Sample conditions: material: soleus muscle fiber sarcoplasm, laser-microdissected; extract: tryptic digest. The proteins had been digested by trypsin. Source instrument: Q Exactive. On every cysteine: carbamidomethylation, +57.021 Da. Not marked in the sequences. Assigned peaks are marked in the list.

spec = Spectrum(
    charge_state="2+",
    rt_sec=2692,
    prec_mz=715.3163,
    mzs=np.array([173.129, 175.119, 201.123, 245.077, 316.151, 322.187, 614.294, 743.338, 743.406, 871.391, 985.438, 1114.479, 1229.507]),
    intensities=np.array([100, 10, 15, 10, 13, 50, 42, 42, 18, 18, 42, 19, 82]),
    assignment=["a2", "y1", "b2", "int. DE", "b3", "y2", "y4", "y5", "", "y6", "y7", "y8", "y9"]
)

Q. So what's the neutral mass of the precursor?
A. (m/z − 1.00728) × 2 = 1428.618 Da.

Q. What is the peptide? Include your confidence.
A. {"SLDENQEYEFR": 0.99}

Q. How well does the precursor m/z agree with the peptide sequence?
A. The m/z calculates to 715.3151, so the error is +1.6 ppm.